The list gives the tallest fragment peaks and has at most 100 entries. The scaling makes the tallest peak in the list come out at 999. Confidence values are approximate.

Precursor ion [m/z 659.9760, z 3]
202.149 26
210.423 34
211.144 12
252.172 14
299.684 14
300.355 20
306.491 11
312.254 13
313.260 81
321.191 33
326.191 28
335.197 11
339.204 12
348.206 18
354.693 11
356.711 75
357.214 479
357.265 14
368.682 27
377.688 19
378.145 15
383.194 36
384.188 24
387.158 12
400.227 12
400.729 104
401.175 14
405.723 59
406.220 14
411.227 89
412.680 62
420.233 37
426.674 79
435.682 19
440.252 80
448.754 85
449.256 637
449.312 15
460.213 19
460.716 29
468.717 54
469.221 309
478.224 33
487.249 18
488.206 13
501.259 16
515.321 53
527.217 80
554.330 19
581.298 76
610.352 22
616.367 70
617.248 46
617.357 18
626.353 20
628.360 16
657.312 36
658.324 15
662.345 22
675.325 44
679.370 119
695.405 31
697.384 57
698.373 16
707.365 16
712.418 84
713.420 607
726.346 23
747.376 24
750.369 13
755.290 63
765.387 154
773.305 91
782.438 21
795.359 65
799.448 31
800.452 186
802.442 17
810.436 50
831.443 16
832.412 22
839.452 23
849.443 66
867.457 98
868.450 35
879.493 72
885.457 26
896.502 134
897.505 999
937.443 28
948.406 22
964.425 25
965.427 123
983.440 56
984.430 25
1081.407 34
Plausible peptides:
#1 T(ph)SSK(+4)ESS(ph)PIPSPTSDR(+6)K(+4) (30%)
#2 TS(ph)SK(+4)ESS(ph)PIPSPTSDR(+6)K(+4) (25%)
#3 TSS(ph)K(+4)ESS(ph)PIPSPTSDR(+6)K(+4) (15%)
#4 T(ph)SSK(+4)ES(ph)SPIPSPTSDR(+6)K(+4) (10%)
Protein match: Spectrin beta chain, non-erythrocytic 1 (SPTBN1, Q01082)
Protein's organism: Homo sapiens
Measured neutral mass: 1976.906 Da
Labelled peaks (best match): [(897.505, "y8"), (449.256, "y8^2"), (713.420, "y6"), (357.214, "y6^2"), (800.452, "y7"), (400.729, "y7^2"), (773.305, "b7-H3PO4"), (313.260, "y2"), (440.252, "y8-H2O^2"), (879.493, "y8-H2O"), (616.367, "y5"), (983.440, "b9-H3PO4"), (515.321, "y4"), (617.248, "b5"), (383.194, "int(PSPT)"), (1081.407, "b9"), (695.405, "y6-H2O"), (782.438, "y7-H2O"), (460.213, "a4"), (554.330, "y10^2"), (435.682, "b8-H3PO4^2"), (348.206, "y6-H2O^2"), (378.145, "int(S(ph)PI)"), (299.684, "y5-H2O^2"), (488.206, "b4"), (387.158, "b7-H3PO4^2"), (211.144, "int(PI)")]

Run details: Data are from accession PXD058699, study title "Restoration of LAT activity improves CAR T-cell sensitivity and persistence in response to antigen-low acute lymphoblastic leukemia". Sample: Homo sapiens. The sample: strain: Jurkat (CD22BBz CAR clone) co-incubated with NALM6; material: cells; time: 15 min co-incubation; extract: phosphopeptides (TiO2 and Fe-NTA enrichment); fraction: high pH fraction 11. Proteolysis was carried out with trypsin. Instrument: Q Exactive HF-X; fragmentation: HCD.